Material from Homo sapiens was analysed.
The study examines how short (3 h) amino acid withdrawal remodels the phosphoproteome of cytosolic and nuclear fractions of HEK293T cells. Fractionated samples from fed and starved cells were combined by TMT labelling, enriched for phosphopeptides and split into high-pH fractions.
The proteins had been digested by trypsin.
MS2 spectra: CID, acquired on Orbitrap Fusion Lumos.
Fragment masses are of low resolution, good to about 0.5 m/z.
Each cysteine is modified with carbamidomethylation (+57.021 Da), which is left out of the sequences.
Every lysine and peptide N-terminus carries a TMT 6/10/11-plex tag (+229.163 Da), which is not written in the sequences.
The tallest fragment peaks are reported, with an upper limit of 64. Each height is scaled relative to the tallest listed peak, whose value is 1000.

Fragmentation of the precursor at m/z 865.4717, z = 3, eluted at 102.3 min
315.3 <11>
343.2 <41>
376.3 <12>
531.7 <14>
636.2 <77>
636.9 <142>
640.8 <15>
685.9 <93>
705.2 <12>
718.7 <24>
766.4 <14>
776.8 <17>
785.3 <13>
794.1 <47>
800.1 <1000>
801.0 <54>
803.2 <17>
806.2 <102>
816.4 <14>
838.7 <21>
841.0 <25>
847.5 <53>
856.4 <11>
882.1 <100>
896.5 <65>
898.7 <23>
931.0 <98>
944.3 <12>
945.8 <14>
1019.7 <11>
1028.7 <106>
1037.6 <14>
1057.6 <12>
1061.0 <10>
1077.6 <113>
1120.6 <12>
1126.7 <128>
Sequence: IPGGNIYIS(ph)PLKS(ph)PYK - 99%
Molecular formula: C107[13C]12H193N22[15N]3O34P2
Precursor mass error: +0.1 ppm
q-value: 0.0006
From protein: Retinoblastoma-associated protein (RB1, P06400)
Fragment assignments:
315.3 <11> [?]
343.2 <41> [b1]
376.3 <12> [?]
531.7 <14> [?]
636.2 <77> [y3]
636.9 <142> [y7-H3PO4^2+ or y11-H2O^3+]
640.8 <15> [?]
685.9 <93> [y7^2+]
705.2 <12> [?]
718.7 <24> [y15-H3PO4^3+]
766.4 <14> [?]
776.8 <17> [?]
785.3 <13> [?]
794.1 <47> [?]
800.1 <1000> [?]
801.0 <54> [?]
803.2 <17> [?]
806.2 <102> [?]
816.4 <14> [?]
838.7 <21> [?]
841.0 <25> [?]
847.5 <53> [b12-H3PO4^2+]
856.4 <11> [?]
882.1 <100> [?]
896.5 <65> [b12^2+]
898.7 <23> [?]
931.0 <98> [b13-H3PO4^2+]
944.3 <12> [?]
945.8 <14> [?]
1019.7 <11> [?]
1028.7 <106> [b14^2+]
1037.6 <14> [?]
1057.6 <12> [?]
1061.0 <10> [?]
1077.6 <113> [y15-H3PO4^2+]
1120.6 <12> [?]
1126.7 <128> [y15^2+]